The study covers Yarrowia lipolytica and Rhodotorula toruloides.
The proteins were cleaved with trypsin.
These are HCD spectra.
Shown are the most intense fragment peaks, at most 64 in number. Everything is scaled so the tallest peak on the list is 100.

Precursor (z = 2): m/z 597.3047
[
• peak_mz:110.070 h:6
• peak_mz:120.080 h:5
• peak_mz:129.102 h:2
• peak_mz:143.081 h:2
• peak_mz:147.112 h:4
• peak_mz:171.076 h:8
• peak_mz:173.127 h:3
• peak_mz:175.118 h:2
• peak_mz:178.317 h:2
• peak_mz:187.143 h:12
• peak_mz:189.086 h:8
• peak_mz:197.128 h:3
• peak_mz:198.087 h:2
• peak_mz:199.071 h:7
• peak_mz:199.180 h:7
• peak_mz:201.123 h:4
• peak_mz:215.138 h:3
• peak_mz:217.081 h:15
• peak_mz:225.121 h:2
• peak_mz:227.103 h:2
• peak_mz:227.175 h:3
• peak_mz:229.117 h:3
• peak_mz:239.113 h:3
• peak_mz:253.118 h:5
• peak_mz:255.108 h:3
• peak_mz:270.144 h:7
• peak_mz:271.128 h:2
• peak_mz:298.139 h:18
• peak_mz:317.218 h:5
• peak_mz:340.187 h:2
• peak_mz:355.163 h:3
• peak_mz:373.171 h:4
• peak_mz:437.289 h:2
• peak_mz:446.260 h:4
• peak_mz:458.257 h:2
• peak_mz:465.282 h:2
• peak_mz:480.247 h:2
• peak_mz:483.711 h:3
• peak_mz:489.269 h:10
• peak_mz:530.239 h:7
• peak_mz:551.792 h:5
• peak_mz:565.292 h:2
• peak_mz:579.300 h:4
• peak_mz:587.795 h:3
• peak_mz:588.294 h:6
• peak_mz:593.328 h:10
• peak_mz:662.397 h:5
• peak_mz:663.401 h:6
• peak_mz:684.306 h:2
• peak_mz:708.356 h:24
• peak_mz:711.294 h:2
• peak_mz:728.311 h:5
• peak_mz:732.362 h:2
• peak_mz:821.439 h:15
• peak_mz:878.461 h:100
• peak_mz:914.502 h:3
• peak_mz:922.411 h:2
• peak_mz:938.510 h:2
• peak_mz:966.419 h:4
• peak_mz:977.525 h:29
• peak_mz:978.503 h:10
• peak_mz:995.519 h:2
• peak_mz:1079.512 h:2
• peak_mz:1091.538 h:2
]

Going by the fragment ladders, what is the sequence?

The precursor at m/z 597.3047, charge 2+, has a neutral mass of 1192.595 Da.

y ions: C-terminus first, starting mass water plus a proton (19.018):
y1 147.112: +128.094 = K
y3 317.218: +170.106 = perhaps A + V, or G + L/I (order unknown)
y4 446.260: +129.042 = E
y5 593.328: +147.068 = F
y6 708.356: +115.028 = D
y7 821.439: +113.083 = L/I
y8 878.461: +57.022 = G
y9 977.525: +99.064 = V
From the last y ion to the intact peptide (MH+): 216.08 = perhaps D + T, or E + S (order unknown)

b ladder (N-terminus first), start = proton (1.007):
b2 217.081: +216.074 = perhaps D + T, or E + S (order unknown)
b? 373.171: +156.090 = perhaps R, or G + V (order unknown)

Partial sequence: <gap 216.074>VGLDFE<gap 170.106>K. L stands for leucine or isoleucine, which have the same mass.

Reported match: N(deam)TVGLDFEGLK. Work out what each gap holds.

216.074 = N(deam)T (calculated 216.075)
170.106 = GL (calculated 170.106)
The whole peptide comes to 1192.598 Da, against 1192.595 measured.

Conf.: confident
Matched peaks:
147.112,y1
317.218,y3
446.260,y4
593.328,y5
708.356,y6
821.439,y7
878.461,y8
977.525,y9
489.269,y9²⁺
217.081,b2
373.171,b4
129.102,y1-H2O
199.071,b2-H2O
298.139,b3-H2O
355.163,b4-H2O
189.086,a2
588.294,precursor-H2O²⁺
173.127,int(TV-CO)
201.123,int(TV)
229.117,int(LD)
120.080,imm F